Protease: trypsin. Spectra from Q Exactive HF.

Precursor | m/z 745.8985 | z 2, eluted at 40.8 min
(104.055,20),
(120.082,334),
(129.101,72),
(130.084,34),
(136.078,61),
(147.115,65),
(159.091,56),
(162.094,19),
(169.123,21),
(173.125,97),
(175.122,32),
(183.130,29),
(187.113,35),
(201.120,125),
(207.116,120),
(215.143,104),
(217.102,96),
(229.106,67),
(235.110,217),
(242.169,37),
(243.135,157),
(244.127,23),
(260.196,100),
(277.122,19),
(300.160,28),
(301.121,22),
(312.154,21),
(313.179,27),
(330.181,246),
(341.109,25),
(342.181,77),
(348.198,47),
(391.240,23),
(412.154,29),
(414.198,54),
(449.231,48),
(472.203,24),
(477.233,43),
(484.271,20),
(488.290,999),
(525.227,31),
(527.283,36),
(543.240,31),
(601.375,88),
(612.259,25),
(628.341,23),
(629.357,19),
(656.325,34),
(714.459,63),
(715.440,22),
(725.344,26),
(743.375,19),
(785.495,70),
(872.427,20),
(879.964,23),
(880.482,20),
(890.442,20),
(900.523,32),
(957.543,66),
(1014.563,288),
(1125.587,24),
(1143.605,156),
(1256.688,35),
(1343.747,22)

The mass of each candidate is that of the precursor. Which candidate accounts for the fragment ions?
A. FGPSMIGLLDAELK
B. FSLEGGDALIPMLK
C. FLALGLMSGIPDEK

B (FSLEGGDALIPMLK). b and y ion matches: 3 for A, 17 for B and 2 for C.

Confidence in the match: 99%
Marked peaks:
104.055	imm. M
120.082	imm. F
129.101	y1-H2O
130.084	y1-NH3
147.115	y1
207.116	a2
235.110	b2
243.135	internal-LE
260.196	y2
330.181	b3-H2O
348.198	b3
391.240	y3
477.233	b4
488.290	y4
601.375	y5
714.459	y6
785.495	y7
872.427	b9-H2O
890.442	b9
900.523	y8
957.543	y9
1014.563	y10
1125.587	y11-H2O
1143.605	y11
1256.688	y12
1343.747	y13